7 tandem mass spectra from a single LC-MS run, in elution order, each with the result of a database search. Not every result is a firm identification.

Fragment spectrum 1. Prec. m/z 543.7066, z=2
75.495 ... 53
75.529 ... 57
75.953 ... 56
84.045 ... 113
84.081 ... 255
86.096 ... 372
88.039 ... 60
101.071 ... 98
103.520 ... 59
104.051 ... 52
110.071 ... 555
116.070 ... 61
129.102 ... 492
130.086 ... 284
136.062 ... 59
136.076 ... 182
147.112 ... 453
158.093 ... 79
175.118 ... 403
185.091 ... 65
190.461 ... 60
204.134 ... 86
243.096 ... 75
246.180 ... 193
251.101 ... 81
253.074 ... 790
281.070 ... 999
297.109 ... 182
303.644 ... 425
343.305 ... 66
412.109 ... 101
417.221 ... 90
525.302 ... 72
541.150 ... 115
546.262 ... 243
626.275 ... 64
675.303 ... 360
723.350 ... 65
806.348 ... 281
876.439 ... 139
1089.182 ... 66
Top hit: C[Pyro-carbamidomethyl]HMEENQR
Estimated probability: 75%
Lower-ranked matches: none
Peaks accounted for:
175.118,y1
417.221,y3
546.262,y4
675.303,y5
806.348,y6
281.070,b2
412.109,b3
541.150,b4
158.093,y1-NH3
253.074,a2
84.045,immonium E-H2O
101.071,immonium Q
104.051,immonium M
110.071,immonium H

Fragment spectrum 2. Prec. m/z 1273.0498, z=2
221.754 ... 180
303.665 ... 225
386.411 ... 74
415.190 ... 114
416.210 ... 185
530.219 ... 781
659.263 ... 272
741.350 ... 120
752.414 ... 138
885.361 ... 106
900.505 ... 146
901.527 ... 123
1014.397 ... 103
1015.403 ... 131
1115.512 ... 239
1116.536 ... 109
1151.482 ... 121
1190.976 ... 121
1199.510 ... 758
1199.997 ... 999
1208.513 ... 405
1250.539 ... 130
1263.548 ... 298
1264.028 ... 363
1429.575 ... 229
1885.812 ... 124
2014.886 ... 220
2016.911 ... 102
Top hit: REEDEPEERSGDETPGSEVPGDK via the M+1 peak
Estimated probability: 90%
Lower-ranked matches: none
Peaks accounted for:
416.210,y4
1115.512,y11
1885.812,y18
2014.886,y19
415.190,b3
530.219,b4
659.263,b5
885.361,b7
1014.397,b8
1429.575,b12
1015.403,b18^2+
1199.510,b22^2+
1190.976,b22-NH3^2+
1263.548,prec-H2O^2+
1264.028,prec-NH3^2+

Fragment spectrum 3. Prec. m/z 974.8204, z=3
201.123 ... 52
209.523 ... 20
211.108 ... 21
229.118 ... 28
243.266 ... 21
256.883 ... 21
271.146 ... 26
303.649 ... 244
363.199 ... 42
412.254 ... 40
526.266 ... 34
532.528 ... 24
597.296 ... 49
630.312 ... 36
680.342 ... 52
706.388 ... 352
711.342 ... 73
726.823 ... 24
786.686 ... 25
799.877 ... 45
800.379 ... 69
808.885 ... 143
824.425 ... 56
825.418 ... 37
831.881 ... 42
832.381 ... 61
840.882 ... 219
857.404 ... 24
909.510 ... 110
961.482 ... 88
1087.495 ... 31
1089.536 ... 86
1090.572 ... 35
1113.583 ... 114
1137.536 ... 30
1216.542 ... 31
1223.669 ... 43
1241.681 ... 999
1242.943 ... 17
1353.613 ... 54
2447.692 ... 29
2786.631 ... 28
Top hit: GTKNRPGSALEKEVESM[Oxidation]GAHLNAYSTR via the M+3 peak
Estimated probability: 90%
Lower-ranked matches: none
Peaks accounted for:
363.199,y3
526.266,y4
597.296,y5
711.342,y6
824.425,y7
961.482,y8
1089.536,y10
726.823,y13^2+
840.882,y15^2+
808.885,y15-CH4SO^2+
831.881,y15-H2O^2+
832.381,y15-NH3^2+

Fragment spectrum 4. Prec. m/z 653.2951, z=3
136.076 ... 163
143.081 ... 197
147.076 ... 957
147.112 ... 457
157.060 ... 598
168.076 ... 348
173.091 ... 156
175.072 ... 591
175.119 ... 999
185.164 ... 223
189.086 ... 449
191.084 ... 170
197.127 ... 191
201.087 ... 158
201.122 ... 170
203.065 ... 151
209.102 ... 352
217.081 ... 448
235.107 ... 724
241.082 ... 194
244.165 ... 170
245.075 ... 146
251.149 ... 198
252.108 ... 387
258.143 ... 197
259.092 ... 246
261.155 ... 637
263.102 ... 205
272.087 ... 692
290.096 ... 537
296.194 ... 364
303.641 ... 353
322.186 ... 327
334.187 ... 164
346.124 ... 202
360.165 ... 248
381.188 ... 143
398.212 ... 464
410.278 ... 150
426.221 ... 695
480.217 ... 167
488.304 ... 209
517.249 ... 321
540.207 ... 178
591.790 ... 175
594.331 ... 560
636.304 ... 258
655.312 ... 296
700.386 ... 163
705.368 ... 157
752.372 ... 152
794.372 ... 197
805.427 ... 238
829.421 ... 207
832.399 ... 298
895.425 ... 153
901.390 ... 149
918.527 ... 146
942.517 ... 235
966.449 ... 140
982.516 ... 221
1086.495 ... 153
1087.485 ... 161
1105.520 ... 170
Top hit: SSDFEDSAHLM[Oxidation]QPVHNK
Estimated probability: 90%
Lower-ranked matches: none
Peaks accounted for:
147.112,y1
261.155,y2
398.212,y3
594.331,y5
982.516,y8
175.072,b2
290.096,b3
381.188,y3-NH3
705.368,y6-NH3
805.427,y7-CH4SO
157.060,b2-H2O
272.087,b3-H2O
147.076,a2
322.186,int AHL
334.187,int PVH

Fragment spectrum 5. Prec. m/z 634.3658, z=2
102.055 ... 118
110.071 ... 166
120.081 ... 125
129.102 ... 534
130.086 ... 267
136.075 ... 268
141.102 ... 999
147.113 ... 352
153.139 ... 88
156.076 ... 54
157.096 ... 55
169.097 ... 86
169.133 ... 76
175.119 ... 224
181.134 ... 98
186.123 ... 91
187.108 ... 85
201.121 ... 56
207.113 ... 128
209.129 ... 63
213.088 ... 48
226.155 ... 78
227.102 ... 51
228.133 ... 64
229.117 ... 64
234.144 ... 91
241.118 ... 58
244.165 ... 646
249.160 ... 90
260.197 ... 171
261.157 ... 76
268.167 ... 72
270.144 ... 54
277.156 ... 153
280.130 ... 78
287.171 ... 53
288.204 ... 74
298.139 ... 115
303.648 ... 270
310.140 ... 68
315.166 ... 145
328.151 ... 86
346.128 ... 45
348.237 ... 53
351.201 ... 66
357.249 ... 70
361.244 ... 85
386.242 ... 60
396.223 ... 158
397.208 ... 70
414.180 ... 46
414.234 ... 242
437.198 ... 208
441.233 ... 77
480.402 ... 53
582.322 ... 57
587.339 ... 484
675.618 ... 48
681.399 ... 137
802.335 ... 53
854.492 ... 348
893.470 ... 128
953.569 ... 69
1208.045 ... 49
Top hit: K[Carbamidomethyl]EVPAVPETLK
Estimated probability: 70%
Lower-ranked matches: none
Peaks accounted for:
147.113,y1
260.197,y2
361.244,y3
587.339,y5
854.492,y8
953.569,y9
315.166,b2
414.234,b3
582.322,b5
129.102,y1-H2O
130.086,y1-NH3
298.139,b2-NH3
396.223,b3-H2O
397.208,b3-NH3
287.171,a2
386.242,a3
268.167,int VPA
310.140,int PET-H2O
328.151,int PET
441.233,int PETL
102.055,immonium E

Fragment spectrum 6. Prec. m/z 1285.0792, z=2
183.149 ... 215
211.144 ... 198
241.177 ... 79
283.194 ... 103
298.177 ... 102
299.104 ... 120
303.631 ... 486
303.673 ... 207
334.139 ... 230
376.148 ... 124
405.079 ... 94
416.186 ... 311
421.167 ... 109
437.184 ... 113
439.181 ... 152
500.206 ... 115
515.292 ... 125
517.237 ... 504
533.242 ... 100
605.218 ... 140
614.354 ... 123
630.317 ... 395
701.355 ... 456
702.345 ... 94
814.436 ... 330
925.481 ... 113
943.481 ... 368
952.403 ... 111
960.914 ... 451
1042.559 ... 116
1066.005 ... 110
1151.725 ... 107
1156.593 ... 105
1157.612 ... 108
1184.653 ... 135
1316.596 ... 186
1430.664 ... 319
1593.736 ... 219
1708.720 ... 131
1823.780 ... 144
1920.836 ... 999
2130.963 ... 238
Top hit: STYSPLPDDYNC[Carbamidomethyl]NVELALTSD[Dehydrated]GR
Estimated probability: 75%
Lower-ranked matches: STYSPLPDDYNC[Carbamidomethyl]NVELALTS[Dehydrated]DGR, probability 15%
Peaks accounted for, taking the likeliest candidate:
416.186,y4
517.237,y5
630.317,y6
701.355,y7
814.436,y8
943.481,y9
1042.559,y10
1156.593,y11
1430.664,y13
1593.736,y14
1823.780,y16
1920.836,y17
960.914,y17^2+
2130.963,y19
1066.005,y19^2+
439.181,b4
500.206,y5-NH3
925.481,y9-H2O
952.403,y17-NH3^2+
334.139,b3-H2O
421.167,b4-H2O
183.149,int PL-CO
211.144,int PL
298.177,int SPL
605.218,int PDDYN

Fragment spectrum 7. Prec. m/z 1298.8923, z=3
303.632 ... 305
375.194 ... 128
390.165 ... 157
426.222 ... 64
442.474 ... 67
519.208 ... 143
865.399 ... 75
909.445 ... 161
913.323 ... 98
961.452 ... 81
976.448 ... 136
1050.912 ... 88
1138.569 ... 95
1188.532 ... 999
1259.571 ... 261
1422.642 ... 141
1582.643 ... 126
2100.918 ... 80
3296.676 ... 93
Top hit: SYLSGEEVEDDLDLVGAPEYEC[Carbamidomethyl]YAPDTEELEAER via the M+2 peak
Estimated probability: 60%
Lower-ranked matches: none
Peaks accounted for:
375.194,y3
976.448,y8
1188.532,y10
1259.571,y11
1422.642,y12
1582.643,y13
865.399,b8
390.165,int PEY
519.208,int PEYE

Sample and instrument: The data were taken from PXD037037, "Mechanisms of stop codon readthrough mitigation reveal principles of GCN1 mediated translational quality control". The study's record names Caenorhabditis elegans and Homo sapiens. Protease: trypsin. Peptides were fragmented with HCD and the spectra were recorded on Q Exactive HF.